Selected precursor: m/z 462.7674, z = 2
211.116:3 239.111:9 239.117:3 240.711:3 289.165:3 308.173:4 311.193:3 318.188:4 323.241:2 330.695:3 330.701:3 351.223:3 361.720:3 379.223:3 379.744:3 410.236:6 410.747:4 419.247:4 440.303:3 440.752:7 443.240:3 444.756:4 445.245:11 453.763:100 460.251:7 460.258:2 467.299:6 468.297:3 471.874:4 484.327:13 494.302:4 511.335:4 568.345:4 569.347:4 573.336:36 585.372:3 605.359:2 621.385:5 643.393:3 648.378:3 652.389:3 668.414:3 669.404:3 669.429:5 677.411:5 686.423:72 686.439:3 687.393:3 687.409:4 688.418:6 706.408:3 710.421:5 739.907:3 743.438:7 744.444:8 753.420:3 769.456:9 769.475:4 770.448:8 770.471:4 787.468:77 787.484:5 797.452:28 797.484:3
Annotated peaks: 453.763 is parent-H2O++, 787.468 is y_7, 686.423 is y_6, 573.336 is y_5, 484.327 is internal-TLIR, 769.456 is y_7-H2O, 239.111 is b_2, 770.448 is y_7-NH3, 460.251 is y_4, 621.385 is b_5, 311.193 is b_5++, 361.720 is b_6++, 468.297 is internal-IRTP, 668.414 is y_6-H2O, 211.116 is a_2, 669.404 is y_6-NH3
ID: HTLIRTPS - very strong, 99%
Chemical formula: C40H69N13O12
Precursor error: +1.5 ppm
Intensity explained: 62%
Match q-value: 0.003
Organism: Mus musculus
Measured neutral mass: 923.520 Da
Order not shown by the fragments: P7-S8

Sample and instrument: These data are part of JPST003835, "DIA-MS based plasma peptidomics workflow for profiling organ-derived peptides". The sample was prepared from Mus musculus. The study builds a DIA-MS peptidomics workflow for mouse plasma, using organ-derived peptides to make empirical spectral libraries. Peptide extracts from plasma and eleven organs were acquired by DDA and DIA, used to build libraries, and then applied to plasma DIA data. Sample conditions: material: cerebellum; extract: endogenous peptide extract. No protease was used to prepare these peptides. Measurements were performed with timsTOF HT as the instrument.